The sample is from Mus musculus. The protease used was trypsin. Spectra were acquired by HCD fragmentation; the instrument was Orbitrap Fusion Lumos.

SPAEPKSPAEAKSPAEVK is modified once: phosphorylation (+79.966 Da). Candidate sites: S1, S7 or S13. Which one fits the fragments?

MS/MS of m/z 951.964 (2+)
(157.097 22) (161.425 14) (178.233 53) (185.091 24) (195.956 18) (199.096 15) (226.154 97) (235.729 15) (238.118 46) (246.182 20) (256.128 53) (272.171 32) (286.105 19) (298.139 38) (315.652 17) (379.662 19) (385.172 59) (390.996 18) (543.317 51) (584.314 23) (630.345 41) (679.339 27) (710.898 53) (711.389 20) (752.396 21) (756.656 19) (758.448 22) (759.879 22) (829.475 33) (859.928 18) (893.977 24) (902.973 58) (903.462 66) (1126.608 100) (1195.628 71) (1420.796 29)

Modification site S7, peptide SPAEPKS[Phospho]PAEAKSPAEVK. Looking at b2 at 185.091, b3 at 256.128 and b4 at 385.172, the match is with S7, not with S1. Placement on S7 fits y6 at 630.345, y8 at 829.475 and y11 at 1126.608; placement on S13 does not.

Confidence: 99%
Matched peaks: [(157.097, "a2"), (185.091, "b2"), (226.154, "internal-PK"), (238.118, "b3-H2O"), (246.182, "y2"), (256.128, "b3"), (298.139, "internal-PAE"), (385.172, "b4"), (543.317, "y5"), (630.345, "y6"), (679.339, "b7-H3PO4"), (710.898, "y14-H3PO4++"), (758.448, "y7"), (759.879, "y14++"), (829.475, "y8"), (859.928, "y16++"), (902.973, "parent-H3PO4++"), (1126.608, "y11"), (1195.628, "y12-H3PO4"), (1420.796, "y14-H3PO4")]